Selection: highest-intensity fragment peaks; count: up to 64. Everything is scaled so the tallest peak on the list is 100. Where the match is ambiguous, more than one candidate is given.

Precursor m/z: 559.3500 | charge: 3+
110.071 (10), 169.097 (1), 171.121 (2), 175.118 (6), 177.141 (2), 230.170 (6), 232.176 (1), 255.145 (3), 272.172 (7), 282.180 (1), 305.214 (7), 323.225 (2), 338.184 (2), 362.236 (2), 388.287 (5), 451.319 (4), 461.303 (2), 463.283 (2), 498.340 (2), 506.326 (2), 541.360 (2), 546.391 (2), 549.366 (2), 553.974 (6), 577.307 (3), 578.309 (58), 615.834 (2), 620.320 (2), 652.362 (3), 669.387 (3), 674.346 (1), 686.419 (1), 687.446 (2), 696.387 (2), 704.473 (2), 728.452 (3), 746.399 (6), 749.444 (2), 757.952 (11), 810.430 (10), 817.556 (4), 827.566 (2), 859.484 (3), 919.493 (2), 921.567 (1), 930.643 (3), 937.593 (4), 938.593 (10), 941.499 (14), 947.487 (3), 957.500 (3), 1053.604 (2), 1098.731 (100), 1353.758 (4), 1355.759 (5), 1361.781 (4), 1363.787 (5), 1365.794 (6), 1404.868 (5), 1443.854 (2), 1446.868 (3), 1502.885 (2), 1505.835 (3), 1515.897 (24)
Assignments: 175.12 y1 +R; 272.17 y2 +P; 704.47 y3 +K[TMTpro]; 817.56 y4 +L; 930.64 y5 +L; 1098.73 y7 +PA; 362.24 b1 +[TMTpro]-G; 463.28 b2 +T; 578.31 b3 +D; 746.40 b5 +PA; 859.48 b6 +L; 1404.87 b8 +LK[TMTpro]; 255.15 y2-NH3; 687.45 y3-NH3; 541.36 y7-NH3(2+); 169.10 int PA; 282.18 int PAL; 546.39 int LK[TMTpro]; 827.57 int PALLK[TMTpro]; 305.21 tag ion
Putative IDs:
1) [TMTpro]-GTDPALLK[TMTpro]PR (confidence 0.99)
Molecular formula: C63[13C]14H132N16[15N]4O20
Precursor mass error: +0.2 ppm
Backbone bonds with an ion: 8 of 9
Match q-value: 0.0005
From protein: Translation initiation factor IF-2, mitochondrial (Mtif2, Q91YJ5)
Protein's organism: Mus musculus
Measured neutral mass: 1675.028 Da
Peptide ends: one end was not made by the enzyme

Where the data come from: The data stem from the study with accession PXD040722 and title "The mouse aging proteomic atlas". The sample was taken from Mus musculus. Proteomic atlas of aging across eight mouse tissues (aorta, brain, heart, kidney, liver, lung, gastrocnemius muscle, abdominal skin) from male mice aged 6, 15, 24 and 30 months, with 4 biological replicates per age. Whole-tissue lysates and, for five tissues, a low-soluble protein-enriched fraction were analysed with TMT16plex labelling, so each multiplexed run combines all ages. Recorded for this sample: strain: C57BL/6J; genotype: wild type; mixed in run: ages 6, 15, 24 and 30 months. Digested with trypsin. The mass spectrometer used for acquisition was Orbitrap Fusion Lumos.